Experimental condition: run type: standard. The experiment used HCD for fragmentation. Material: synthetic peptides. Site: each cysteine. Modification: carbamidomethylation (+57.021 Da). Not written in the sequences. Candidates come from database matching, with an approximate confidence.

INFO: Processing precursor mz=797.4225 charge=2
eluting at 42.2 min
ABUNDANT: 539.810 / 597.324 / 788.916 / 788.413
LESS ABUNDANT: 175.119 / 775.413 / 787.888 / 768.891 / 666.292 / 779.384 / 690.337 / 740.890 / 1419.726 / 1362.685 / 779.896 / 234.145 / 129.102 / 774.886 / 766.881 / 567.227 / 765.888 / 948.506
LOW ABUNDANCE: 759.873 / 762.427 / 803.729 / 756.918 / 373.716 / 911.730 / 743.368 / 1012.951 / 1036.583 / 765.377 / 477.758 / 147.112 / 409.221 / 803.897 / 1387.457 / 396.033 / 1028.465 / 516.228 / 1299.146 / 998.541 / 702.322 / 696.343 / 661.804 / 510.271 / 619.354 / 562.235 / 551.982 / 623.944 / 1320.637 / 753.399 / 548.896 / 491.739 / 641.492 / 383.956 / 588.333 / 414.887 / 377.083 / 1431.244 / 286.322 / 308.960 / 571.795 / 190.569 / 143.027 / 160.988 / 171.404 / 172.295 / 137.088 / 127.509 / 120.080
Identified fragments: 175.119 is y1 | 409.221 is y3 | 510.271 is y4 | 516.228 is b5 | 539.810 is y8^2 | 597.324 is y9^2 | 740.890 is y12^2 | 762.427 is y6-NH3 | 788.413 is precursor-H2O^2 | 788.916 is precursor-NH3^2 | 948.506 is y7-NH3 | 1362.685 is y11-NH3 | 1419.726 is b12
Rank 1: ITADDLWIRTYAR
Probability: 99%
Monoisotopic mass: 1592.8311 Da | Precursor mass error: -0.4 ppm | Explained intensity: 45% | Backbone bonds with an ion: 6 of 12 | Precursor neutral mass: 1592.830 Da | Order not fixed by the main ion series: T2-D4, L6-R9, Y11-A12